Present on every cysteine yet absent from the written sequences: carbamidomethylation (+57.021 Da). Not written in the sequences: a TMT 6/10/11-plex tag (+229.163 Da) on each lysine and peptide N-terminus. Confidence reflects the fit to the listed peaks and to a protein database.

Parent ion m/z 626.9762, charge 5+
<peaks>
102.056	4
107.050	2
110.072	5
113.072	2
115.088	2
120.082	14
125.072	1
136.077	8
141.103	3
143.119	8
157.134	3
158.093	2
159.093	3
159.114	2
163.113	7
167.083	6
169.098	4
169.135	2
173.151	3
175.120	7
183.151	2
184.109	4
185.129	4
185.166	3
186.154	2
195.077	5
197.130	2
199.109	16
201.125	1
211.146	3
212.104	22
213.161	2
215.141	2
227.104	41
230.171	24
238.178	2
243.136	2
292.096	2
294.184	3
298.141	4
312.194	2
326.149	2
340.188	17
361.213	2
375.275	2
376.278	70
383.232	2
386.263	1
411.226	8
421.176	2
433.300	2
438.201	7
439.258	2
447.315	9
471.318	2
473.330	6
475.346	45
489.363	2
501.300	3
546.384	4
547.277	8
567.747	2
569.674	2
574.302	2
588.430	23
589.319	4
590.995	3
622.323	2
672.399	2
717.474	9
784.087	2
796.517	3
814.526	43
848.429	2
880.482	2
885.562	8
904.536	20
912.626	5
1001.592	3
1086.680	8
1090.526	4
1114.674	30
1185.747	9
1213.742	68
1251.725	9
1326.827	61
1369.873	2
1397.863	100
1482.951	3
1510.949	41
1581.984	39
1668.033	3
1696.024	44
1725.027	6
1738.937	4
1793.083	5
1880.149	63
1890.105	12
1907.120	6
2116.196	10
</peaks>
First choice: MADKPLVLALANPNPEIAPELVK
Probability: 99%
Mods: only the fixed ones
Formula: C135[13C]12H247N30[15N]3O38S
Precursor mass error: +0.1 ppm
Share of listed intensity explained: 78%
Bond coverage: 19 of 22
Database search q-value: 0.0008
Precursor neutral mass: 3129.845 Da
Residues whose order the peaks leave open: A2-D3, P15-I17
Assigned peaks: 102.056 = immonium E, 141.103 = internal-AP-CO, 157.134 = internal-LA-CO, 169.098 = internal-AP, 183.151 = internal-PL-CO, 184.109 = internal-NP-CO, 185.129 = internal-LA, 185.166 = internal-LV-CO, 199.109 = internal-PE-CO, 211.146 = internal-PL, 212.104 = internal-NP, 213.161 = internal-LV, 215.141 = internal-EI-CO, 227.104 = internal-PE, 230.171 = intact tag, 238.178 = y2²⁺, 243.136 = internal-EI, 298.141 = internal-APE, 326.149 = internal-NPN, 340.188 = internal-PEI, 361.213 = b1, 376.278 = y1, 411.226 = internal-PEIA, 438.201 = internal-PNPE, 439.258 = internal-PELV, 475.346 = y2, 501.300 = b5²⁺, 547.277 = b3, 588.430 = y3, 622.323 = internal-PNPEIA, 717.474 = y4, 796.517 = y5-H2O, 814.526 = y5, 885.562 = y6, 904.536 = b4, 1001.592 = b5, 1086.680 = a6, 1114.674 = b6, 1185.747 = a7, 1213.742 = b7, 1326.827 = b8, 1369.873 = a9, 1397.863 = b9, 1482.951 = a10, 1510.949 = b10, 1581.984 = b11, 1668.033 = a12, 1696.024 = b12, 1793.083 = b13, 1890.105 = b14-NH3, 1907.120 = b14, 2116.196 = b16-NH3

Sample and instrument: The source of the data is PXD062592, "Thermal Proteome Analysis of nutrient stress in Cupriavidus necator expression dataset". The sample is from Cupriavidus necator H16. Experimental condition: strain: H16; material: cells. Protein cleavage by trypsin. Source instrument: Q Exactive. The peak lists were processed by MaxQuant, which moves fragments of known charge to their 1+ m/z.